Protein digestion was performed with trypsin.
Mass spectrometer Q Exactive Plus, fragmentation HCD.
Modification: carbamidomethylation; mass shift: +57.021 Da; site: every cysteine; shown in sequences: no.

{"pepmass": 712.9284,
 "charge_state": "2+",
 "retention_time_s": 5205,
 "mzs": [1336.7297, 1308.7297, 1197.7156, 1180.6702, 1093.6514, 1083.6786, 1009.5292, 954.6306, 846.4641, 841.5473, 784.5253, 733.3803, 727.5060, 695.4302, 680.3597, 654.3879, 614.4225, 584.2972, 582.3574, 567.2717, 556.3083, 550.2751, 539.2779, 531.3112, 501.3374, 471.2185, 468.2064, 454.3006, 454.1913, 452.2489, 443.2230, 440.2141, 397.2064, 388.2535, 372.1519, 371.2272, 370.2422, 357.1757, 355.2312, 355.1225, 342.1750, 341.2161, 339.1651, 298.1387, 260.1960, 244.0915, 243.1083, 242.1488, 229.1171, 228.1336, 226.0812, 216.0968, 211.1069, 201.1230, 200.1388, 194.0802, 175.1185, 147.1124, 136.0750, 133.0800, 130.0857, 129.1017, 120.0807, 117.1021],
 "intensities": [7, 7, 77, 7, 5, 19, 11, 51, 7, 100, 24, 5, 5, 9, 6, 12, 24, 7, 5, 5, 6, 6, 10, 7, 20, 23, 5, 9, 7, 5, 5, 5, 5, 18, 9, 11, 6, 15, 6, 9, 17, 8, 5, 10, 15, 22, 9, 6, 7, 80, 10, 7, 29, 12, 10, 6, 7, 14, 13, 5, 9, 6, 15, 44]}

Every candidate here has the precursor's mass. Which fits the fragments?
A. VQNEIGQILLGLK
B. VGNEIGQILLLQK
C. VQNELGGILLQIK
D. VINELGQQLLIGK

C, i.e. VQNELGGILLQIK. Matched b and y ions stand at 11 for A, 5 for B, 15 for C and 1 for D.

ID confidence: almost certain, 99%
Annotation: 841.5473 = y8; 228.1336 = b2; 1197.7156 = y11; 954.6306 = y9; 211.1069 = b2-NH3; 784.5253 = y7; 614.4225 = y5; 471.2185 = b4; 244.0915 = int NE; 501.3374 = y4; 1083.6786 = y10; 388.2535 = y3; 342.1750 = b3; 357.1757 = int NEL; 260.1960 = y2; 147.1124 = y1; 654.3879 = y12-H2O(2+); 371.2272 = y3-NH3; 226.0812 = int NE-H2O; 200.1388 = a2; 130.0857 = y1-NH3; 372.1519 = int QNE; 243.1083 = int QN; 341.2161 = int LGGI; 454.1913 = b4-NH3; 584.2972 = b5; 216.0968 = int NE-CO; 370.2422 = y3-H2O; 242.1488 = int LQ; 129.1017 = y1-H2O; 355.2312 = int LLQ; 556.3083 = a5; 443.2230 = a4; 339.1651 = int NEL-H2O; 727.5060 = y6; 567.2717 = b5-NH3